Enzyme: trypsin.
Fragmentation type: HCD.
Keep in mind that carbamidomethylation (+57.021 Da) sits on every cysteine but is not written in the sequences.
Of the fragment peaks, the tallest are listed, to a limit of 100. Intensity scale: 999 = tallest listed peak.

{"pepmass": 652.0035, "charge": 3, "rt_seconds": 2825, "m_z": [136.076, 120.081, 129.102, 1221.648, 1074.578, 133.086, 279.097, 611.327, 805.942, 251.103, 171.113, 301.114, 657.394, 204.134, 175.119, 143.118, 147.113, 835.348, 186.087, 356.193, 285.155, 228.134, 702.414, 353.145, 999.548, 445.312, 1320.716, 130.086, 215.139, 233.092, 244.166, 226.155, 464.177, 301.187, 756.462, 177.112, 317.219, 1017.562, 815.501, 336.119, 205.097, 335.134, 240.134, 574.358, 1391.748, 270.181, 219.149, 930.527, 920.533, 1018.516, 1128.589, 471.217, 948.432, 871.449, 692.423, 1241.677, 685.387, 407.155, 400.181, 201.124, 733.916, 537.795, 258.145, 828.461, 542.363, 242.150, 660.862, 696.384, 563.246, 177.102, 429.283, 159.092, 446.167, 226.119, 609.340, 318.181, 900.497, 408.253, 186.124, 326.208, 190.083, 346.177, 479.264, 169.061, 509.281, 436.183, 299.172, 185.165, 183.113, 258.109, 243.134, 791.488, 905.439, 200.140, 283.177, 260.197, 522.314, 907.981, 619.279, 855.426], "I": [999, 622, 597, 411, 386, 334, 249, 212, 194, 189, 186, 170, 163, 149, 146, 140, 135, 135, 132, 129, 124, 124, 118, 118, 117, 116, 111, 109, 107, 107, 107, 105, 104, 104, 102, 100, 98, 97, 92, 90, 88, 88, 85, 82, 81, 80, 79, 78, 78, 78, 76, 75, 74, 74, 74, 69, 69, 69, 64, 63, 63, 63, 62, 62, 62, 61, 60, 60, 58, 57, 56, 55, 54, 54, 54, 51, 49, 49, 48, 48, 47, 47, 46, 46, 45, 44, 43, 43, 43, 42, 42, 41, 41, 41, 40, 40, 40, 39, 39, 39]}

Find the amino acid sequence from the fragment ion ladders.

The precursor is at m/z 652.0035, its charge is 3+, and its neutral mass is 1952.989 Da.

Series: y; read from: C-terminus; start: water plus a proton (19.018):
y1 147.113: +128.095 = K
y2 204.134: +57.021 = G
y3 317.219: +113.085 = L/I
y4 445.312: +128.093 = K
y5 574.358: +129.046 = E
y6 702.414: +128.056 = Q
y7 815.501: +113.087 = L/I
y8 930.527: +115.026 = D
y9 1017.562: +87.035 = S
y10 1074.578: +57.016 = G
y11 1221.648: +147.070 = F
y12 1320.716: +99.068 = V
y13 1391.748: +71.032 = A
How far from the last y ion to MH+? 562.25 = a gap, not read here

b series read N-terminus first; origin at a proton (1.007):
b2 279.097: +278.090 = possibly D + Y, or F + M, or M + M(+15.99) (order not shown)
b3 336.119: +57.022 = G
b4 464.177: +128.058 = Q
b5 563.246: +99.069 = V

Together the steps give <278.090>GQVAVFGSDLQEKLGK, with each open stretch written as its mass. I and L are not distinguished.

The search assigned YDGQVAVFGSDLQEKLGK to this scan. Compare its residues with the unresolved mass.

278.090 Da is YD, whose residues add up to 278.090.
Total: 1952.984 Da calculated, 1952.989 Da from the precursor.

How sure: firm, 99%
Fragment ions:
120.081: imm F
129.102: y1-H2O
130.086: y1-NH3
136.076: imm Y
143.118: int(VA-CO)
147.113: y1
171.113: int(VA)
177.102: int(FG-CO)
186.087: int(GQ)
186.124: y2-H2O
200.140: int(QV-CO)
204.134: y2
205.097: int(FG)
228.134: int(QV)
240.134: int(EK-H2O)
242.150: int(LQ)
251.103: a2
258.109: int(QE)
258.145: int(EK)
270.181: int(VAV)
279.097: b2
285.155: int(GQV)
299.172: int(QVA)
301.114: int(DGQ)
317.219: y3
318.181: int(AVF)
336.119: b3
356.193: int(GQVA)
400.181: int(DGQV)
407.155: int(FGSD)
408.253: y7++
436.183: a4
445.312: y4
446.167: b4-H2O
464.177: b4
509.281: y9++
537.795: y10++
563.246: b5
574.358: y5
611.327: y11++
660.862: y12++
685.387: y6-NH3
696.384: y13++
702.414: y6
815.501: y7
930.527: y8
999.548: y9-H2O
1017.562: y9
1074.578: y10
1221.648: y11
1320.716: y12
1391.748: y13